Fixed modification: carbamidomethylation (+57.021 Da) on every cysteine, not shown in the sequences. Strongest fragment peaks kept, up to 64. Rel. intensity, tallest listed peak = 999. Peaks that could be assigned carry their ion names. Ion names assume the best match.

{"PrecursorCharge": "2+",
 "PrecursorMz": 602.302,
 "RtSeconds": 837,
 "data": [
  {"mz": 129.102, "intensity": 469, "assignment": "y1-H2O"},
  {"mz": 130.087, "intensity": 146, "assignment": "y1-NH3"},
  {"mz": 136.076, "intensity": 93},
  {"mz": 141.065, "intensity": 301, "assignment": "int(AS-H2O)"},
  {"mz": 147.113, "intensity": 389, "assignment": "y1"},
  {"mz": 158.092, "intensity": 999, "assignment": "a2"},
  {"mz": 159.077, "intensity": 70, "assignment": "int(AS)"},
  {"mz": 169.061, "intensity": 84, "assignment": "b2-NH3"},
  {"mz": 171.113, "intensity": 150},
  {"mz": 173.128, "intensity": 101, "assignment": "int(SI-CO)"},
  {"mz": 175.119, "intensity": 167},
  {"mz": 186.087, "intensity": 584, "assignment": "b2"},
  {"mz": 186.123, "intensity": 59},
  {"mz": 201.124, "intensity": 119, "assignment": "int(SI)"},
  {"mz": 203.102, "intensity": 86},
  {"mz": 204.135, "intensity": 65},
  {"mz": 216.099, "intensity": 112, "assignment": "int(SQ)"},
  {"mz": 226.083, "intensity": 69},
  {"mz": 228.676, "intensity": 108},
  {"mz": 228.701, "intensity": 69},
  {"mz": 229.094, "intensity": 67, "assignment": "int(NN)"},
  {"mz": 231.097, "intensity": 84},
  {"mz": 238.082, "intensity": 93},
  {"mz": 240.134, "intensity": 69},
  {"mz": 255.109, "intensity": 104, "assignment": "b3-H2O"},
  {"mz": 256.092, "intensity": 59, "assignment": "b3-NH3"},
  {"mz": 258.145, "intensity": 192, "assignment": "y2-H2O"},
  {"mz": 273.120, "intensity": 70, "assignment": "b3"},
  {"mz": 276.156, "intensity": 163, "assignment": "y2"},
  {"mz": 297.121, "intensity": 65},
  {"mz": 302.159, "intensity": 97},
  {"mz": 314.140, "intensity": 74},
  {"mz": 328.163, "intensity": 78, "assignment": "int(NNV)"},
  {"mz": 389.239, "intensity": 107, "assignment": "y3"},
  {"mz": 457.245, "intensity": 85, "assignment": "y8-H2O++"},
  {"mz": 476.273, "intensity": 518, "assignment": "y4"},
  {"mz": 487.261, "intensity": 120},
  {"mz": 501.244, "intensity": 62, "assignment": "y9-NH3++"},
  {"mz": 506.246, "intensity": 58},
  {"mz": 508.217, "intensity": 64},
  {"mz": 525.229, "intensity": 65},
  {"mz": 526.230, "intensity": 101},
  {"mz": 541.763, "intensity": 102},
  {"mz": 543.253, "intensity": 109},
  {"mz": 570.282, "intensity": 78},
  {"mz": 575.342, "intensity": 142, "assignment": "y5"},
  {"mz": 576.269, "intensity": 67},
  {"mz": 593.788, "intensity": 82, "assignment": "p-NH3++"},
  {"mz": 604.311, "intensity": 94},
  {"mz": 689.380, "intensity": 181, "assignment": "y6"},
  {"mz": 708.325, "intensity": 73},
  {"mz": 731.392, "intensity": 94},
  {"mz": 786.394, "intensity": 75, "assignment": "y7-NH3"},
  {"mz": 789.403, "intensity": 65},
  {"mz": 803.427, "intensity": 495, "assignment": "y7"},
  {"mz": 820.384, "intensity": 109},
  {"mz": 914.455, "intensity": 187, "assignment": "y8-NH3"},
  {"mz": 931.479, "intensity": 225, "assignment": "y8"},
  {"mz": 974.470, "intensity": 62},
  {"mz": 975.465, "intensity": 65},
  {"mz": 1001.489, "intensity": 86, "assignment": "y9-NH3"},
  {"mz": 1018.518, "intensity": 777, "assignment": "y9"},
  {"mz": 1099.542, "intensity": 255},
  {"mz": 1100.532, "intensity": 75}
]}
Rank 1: NASQNNVSIEK (99%)
Chemical formula: C48H82N16O20; Matched intensity: 70%; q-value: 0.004; Precursor neutral mass: 1202.589 Da; Termini: one end was not made by the enzyme; Stretches of unproven order: N1-A2

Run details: Proteolysis: trypsin. Precursors were fragmented using HCD; instrument: Q Exactive HF.